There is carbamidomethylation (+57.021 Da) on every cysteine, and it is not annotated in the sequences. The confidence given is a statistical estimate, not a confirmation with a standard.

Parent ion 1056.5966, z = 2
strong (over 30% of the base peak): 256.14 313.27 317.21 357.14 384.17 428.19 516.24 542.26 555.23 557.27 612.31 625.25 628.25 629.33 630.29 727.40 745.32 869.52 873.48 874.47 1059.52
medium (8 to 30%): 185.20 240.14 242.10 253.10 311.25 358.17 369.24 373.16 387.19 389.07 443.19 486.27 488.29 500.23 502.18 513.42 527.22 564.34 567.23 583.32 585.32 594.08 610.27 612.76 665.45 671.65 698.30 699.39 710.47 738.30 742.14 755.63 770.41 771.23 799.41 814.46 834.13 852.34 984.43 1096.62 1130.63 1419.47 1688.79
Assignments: y3 +AVK 317.21, y5 +QA 516.24, y8 +PFL 873.48, y9 +W 1059.52, y10 +A 1130.63, b2 +AI 185.20, b3 +A 256.14, b4 +L 369.24, b7 +GAD 612.31, b10 +LSG 869.52, y14-H2O^2+ 742.14, y15-H2O^2+ 799.41, y8 isotope 874.47
Best candidate: AIALGADLSGLAWPFLQAAVK
Estimated probability: 99%
Mods: none; Chemical formula: C100H158N24O26; Precursor error: +0.3 ppm; Explained intensity: 28%; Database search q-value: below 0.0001; Protein: Isopentenyl-diphosphate delta-isomerase (fni, Q115F6); Position in protein: 284-304; Species: Trichodesmium erythraeum; Observed mass: 2111.179 Da; Residues the ladder does not order: A1-I2, G5-D7, L8-G10, P14-L16, Q17-A18, A19-K21

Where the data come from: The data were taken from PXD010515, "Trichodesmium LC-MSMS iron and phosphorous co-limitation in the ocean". Organism(s): Trichodesmium erythraeum IMS101. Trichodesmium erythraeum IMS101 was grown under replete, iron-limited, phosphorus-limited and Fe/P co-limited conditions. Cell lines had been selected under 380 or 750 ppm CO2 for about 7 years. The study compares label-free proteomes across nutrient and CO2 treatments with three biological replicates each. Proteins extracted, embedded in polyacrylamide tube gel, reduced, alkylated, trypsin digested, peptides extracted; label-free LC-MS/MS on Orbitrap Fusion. The enzyme used for digestion was trypsin. Spectra from Orbitrap Fusion. Expect fragment mass errors of up to 0.5 m/z.